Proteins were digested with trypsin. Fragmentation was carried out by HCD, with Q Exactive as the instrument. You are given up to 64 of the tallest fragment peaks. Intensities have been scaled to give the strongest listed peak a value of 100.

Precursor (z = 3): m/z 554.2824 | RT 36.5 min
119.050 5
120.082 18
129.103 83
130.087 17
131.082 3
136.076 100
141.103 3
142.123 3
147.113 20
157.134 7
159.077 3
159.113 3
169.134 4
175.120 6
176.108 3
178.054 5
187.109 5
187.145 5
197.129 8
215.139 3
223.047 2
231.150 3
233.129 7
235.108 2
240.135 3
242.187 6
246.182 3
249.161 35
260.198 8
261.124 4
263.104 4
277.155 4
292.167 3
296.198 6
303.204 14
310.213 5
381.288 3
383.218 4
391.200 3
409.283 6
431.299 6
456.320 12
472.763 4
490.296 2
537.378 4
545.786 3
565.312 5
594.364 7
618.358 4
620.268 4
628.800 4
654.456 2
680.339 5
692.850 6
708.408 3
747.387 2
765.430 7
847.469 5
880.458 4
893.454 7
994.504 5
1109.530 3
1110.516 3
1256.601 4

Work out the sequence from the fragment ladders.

The precursor's neutral mass is 1659.825 Da, given m/z 554.2824 and charge 3+.

The y ladder begins at 19.018 (water plus a proton) and is read from the C-terminus:
y1 147.113: +128.095 = K
y2 246.182: +99.069 = V
y3 303.204: +57.022 = G
y4 431.299: +128.095 = K
y5 594.364: +163.065 = Y
y6 708.408: +114.044 = N
y7 765.430: +57.022 = G
y8 880.458: +115.028 = D
y9 994.504: +114.046 = N
y10 1109.530: +115.026 = D
y11 1256.601: +147.071 = F
Going from the last y ion to the whole peptide (MH+): 404.23 = residues not identified by this step

These singly charged ions give only part of the sequence: [404.23]FDNDGNYKGVK.

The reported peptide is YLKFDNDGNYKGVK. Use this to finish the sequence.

The gap of 404.23 is YLK, calculated 404.242.
Its calculated mass is 1659.826 Da, and the precursor gives 1659.825.

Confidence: fairly confident, 90%
Peak labels: y1 = 147.113, y2 = 246.182, y3 = 303.204, y4 = 431.299, y5 = 594.364, y6 = 708.408, y7 = 765.430, y7^2 = 383.218, y8 = 880.458, y9 = 994.504, y10 = 1109.530, y11 = 1256.601, y11^2 = 628.800, y12^2 = 692.850, b2 = 277.155, b6^2 = 391.200, y1-H2O = 129.103, y1-NH3 = 130.087, a2 = 249.161, internal-FD-CO = 235.108, internal-LK = 242.187, internal-FD = 263.104, internal-YK = 292.167, immonium F = 120.082, immonium Y = 136.076